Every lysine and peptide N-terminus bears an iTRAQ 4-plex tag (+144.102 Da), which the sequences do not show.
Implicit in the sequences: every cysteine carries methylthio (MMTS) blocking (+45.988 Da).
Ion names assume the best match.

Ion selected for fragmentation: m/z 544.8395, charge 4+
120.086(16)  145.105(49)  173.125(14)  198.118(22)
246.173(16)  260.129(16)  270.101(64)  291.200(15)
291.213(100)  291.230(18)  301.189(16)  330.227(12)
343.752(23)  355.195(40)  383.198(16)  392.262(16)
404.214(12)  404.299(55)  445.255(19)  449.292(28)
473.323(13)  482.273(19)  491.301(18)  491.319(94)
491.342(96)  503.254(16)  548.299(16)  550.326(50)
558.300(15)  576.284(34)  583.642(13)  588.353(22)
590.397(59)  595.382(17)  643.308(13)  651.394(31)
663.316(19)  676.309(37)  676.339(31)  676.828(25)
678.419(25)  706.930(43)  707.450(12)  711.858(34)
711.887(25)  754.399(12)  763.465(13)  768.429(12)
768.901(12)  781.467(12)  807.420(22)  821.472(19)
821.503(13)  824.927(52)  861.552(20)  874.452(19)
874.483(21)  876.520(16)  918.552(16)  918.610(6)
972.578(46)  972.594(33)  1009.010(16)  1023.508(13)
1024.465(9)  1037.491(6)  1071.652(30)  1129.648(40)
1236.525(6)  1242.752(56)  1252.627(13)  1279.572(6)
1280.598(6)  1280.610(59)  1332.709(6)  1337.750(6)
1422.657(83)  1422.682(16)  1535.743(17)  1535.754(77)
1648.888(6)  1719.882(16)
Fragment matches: y1 291.213, y2 392.262, y3 449.292, y4 550.326, y7 821.472, b5 861.552, b6 918.552, b8 1129.648, b9 1242.752, b10++ 678.419, b11++ 706.930, b12++ 763.465
Possible peptides:
1. KSPLFGPNLLGITTGTK	90%
Modifications: only the fixed ones
Molecular formula: C92[13C]9H170N23[15N]3O26
Intensity explained: 19%
Neutral mass: 2175.329 Da
Residues whose order the peaks leave open: K1-F5, P7-N8

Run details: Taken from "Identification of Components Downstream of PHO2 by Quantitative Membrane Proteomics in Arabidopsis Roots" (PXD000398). The sample was prepared from Arabidopsis thaliana. Experimental condition: material: root; fraction: SCX fraction 48. Proteins were subjected to digestion with trypsin. Analysis was carried out on TripleTOF 5600.